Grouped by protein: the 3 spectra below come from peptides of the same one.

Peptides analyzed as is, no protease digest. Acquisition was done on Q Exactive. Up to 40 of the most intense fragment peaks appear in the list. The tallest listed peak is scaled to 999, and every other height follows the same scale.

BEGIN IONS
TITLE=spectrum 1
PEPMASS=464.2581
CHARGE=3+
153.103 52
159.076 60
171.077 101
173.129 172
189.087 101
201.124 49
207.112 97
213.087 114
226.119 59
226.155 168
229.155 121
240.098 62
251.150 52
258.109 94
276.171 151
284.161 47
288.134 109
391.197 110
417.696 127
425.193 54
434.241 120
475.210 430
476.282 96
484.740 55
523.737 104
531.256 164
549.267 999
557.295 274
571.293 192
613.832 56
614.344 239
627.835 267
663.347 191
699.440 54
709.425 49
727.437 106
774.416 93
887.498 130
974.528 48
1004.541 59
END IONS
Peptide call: ASFKDPKISTSLP
ID confidence: 99%
Peak identities: [(159.076, "b2"), (229.155, "y2"), (288.134, "b3-H2O"), (391.197, "internal FKD"), (434.241, "b4"), (531.256, "b5-H2O"), (549.267, "b5"), (727.437, "y7-H2O"), (774.416, "b7"), (887.498, "b8"), (974.528, "b9")]

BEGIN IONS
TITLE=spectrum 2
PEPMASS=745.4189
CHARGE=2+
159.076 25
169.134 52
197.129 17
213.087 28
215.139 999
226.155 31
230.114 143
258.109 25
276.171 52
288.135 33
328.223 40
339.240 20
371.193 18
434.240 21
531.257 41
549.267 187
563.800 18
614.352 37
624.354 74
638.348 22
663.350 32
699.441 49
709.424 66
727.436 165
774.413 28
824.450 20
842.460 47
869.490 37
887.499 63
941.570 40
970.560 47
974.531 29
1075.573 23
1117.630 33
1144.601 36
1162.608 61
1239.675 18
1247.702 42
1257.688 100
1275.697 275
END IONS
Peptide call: ASFKDPKISTSLPV
ID confidence: 99%
Peak identities: [(159.076, "b2"), (197.129, "y2-H2O"), (213.087, "internal DP"), (215.139, "y2"), (226.155, "internal PK"), (276.171, "internal FK"), (288.135, "b3-H2O"), (328.223, "y3"), (339.240, "internal PKI"), (434.240, "b4"), (531.257, "b5-H2O"), (549.267, "b5"), (614.352, "internal PKISTS"), (638.348, "b12++"), (774.413, "b7"), (869.490, "b8-H2O"), (887.499, "b8"), (941.570, "y9"), (974.531, "b9"), (1075.573, "b10"), (1144.601, "b11-H2O"), (1162.608, "b11"), (1247.702, "a12"), (1257.688, "b12-H2O"), (1275.697, "b12")]

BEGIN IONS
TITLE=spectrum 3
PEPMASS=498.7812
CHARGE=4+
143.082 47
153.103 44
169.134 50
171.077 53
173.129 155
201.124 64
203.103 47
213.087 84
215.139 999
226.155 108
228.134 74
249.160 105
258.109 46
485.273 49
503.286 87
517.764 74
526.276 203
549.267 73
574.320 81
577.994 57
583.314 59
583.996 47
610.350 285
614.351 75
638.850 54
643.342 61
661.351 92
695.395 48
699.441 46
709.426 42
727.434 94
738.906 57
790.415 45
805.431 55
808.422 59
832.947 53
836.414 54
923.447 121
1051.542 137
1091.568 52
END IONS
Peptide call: KSSSIASFKDPKISTSLPV
ID confidence: 99%
Peak identities: [(143.082, "b3-H2O++"), (173.129, "internal SI-CO"), (201.124, "internal SI"), (213.087, "internal DP"), (215.139, "y2"), (226.155, "internal PK"), (485.273, "b5-H2O"), (503.286, "b5"), (517.764, "b10-NH3++"), (526.276, "b10++"), (574.320, "b6"), (614.351, "internal PKISTS"), (638.850, "b12++"), (643.342, "b7-H2O"), (661.351, "b7"), (695.395, "b13++"), (738.906, "b14++"), (790.415, "b8-H2O"), (808.422, "b8"), (832.947, "b16++"), (1051.542, "b10")]

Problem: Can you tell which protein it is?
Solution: Plastin-2 (Lcp1, Q61233, Mus musculus).

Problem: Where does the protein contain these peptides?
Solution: KSSSIASFKDPKISTSLPV (534-552), ASFKDPKISTSLP (539-551), ASFKDPKISTSLPV (539-552).

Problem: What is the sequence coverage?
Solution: 19 out of 627 residues (3%).